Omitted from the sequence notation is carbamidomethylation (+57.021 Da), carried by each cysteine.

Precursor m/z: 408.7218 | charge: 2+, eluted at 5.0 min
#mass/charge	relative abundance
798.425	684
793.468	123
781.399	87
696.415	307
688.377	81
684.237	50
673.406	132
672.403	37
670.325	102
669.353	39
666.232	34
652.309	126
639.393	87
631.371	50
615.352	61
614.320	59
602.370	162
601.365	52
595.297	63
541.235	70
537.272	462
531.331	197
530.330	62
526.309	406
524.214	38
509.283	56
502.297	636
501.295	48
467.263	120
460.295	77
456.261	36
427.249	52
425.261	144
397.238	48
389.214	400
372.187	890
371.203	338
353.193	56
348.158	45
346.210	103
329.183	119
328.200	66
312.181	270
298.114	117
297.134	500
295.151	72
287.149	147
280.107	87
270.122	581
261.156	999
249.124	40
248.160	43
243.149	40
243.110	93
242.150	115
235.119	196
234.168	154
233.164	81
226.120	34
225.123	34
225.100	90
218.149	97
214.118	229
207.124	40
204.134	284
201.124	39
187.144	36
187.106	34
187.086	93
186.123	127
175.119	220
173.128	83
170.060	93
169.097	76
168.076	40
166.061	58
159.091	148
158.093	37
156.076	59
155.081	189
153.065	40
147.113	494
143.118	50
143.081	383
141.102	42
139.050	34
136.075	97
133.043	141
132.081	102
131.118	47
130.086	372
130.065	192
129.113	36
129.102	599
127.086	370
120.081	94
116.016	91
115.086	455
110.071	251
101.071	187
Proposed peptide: QWLQGGK
Confidence in the match: 0.85
Other candidates: QWIQGGK (prob. 0.10)
The I/L forms fit the peaks equally well.
Modifications: none
Precursor error: +0.1 ppm
Bond coverage: 6 of 6
Observed mass: 815.429 Da
Residues the ladder does not order: none
What each peak is (first sequence):
ion	m/z
a1+	101.07
y1-H2O+	129.10
y1-NH3+	130.09
y1+	147.11
immonium W	159.09
y2-H2O+	186.12
y2-NH3+	187.11
y2+	204.13
int QGG	243.11
y3+	261.16
a2+	287.15
b2-H2O+	297.13
b2-NH3+	298.11
y4-H2O+	371.20
y4-NH3+	372.19
y4+	389.21
y5+	502.30
b5-H2O+	595.30
b6+	670.33
y6+	688.38

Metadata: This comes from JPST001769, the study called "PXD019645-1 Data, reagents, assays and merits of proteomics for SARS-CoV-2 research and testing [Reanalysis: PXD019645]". The digesting enzyme was trypsin. The experiment used Orbitrap Fusion Lumos as its mass spectrometer.